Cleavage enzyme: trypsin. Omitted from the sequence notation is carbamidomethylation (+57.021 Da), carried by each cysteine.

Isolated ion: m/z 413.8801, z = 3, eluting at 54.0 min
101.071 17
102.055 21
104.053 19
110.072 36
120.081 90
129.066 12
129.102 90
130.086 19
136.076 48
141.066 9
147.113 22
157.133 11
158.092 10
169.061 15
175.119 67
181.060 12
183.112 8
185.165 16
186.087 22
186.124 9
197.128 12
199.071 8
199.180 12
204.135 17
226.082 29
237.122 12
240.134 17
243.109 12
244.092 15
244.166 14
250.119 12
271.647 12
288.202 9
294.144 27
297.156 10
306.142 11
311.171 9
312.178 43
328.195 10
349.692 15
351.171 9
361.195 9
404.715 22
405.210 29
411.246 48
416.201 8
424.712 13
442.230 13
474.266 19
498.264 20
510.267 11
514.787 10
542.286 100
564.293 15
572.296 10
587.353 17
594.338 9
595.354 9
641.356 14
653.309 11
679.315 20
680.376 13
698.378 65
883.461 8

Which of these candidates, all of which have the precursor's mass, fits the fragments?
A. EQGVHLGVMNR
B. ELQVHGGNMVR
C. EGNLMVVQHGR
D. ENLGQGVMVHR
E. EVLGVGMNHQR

It is D, ENLGQGVMVHR. b and y ions matched: 1 for A, 1 for B, 1 for C, 11 for D and 1 for E.

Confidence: firm, 99%
Identified fragments:
101.071	Q immonium
102.055	a1
104.053	M immonium
110.072	H immonium
158.092	y1-17
175.119	y1
226.082	b2-18
243.109	internal GQG
244.092	b2
271.647	y4^2+
312.178	y2
349.692	y6^2+
405.210	y7-17^2+
411.246	y3
442.230	y8^2+
542.286	y4
641.356	y5
698.378	y6
883.461	y8